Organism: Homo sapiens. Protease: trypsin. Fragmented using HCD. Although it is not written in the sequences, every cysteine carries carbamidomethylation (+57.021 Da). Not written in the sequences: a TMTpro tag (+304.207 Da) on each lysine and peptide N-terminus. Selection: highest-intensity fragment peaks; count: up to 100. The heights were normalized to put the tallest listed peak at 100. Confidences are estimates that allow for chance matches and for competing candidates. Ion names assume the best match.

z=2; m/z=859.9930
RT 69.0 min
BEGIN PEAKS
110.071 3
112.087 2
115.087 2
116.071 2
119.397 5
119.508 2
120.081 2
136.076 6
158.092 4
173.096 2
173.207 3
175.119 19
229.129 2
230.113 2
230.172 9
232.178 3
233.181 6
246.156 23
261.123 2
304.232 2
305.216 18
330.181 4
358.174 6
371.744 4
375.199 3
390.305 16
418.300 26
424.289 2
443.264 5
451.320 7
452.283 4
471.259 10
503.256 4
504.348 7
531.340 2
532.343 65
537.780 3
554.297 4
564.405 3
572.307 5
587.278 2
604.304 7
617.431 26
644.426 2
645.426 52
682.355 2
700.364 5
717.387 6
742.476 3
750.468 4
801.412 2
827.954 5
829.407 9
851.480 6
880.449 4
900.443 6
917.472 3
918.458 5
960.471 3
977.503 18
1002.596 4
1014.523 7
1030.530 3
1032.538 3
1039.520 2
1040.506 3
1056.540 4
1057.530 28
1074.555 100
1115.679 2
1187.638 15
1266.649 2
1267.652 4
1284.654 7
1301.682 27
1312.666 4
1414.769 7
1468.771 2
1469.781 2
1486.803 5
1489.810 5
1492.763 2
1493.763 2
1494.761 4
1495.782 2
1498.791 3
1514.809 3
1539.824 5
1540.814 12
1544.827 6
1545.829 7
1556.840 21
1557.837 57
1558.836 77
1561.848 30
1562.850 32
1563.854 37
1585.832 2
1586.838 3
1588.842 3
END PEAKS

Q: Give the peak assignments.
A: 112.087 imm(R-NH3); 136.076 imm(Y); 158.092 y1-NH3; 175.119 y1; 229.129 y2-NH3; 230.113 int(TQ); 246.156 y2; 261.123 int(PY); 305.216 tag ion; 358.174 y3-NH3; 375.199 y3; 390.305 a1; 418.300 b1; 471.259 int(LPPY); 503.256 y4; 504.348 a2; 532.343 b2; 537.780 y9^2+; 572.307 int(PPYLT); 587.278 y5-NH3; 604.304 y5; 617.431 a3; 645.426 b3; 700.364 y6-NH3; 717.387 y6; 742.476 b4; 851.480 p-NH3^2+; 880.449 y7; 960.471 y8-NH3; 977.503 y8; 1002.596 b6; 1056.540 y9-H2O; 1057.530 y9-NH3; 1074.555 y9; 1115.679 b7; 1187.638 y10; 1284.654 y11-NH3; 1301.682 y11

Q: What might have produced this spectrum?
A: LNLPPYLTQEAR [99%]

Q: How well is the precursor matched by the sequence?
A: The error is +1.6 ppm, given a calculated m/z of 859.9917.

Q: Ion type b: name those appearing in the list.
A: b1, b2, b3, b4, b6 and b7.

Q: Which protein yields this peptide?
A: Ribosomal protein S6 kinase beta-1 (RPS6KB1, P23443), residues 310 to 321.

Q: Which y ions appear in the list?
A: y1, y2, y3, y4, y5, y6, y7, y8, y9, y10 and y11.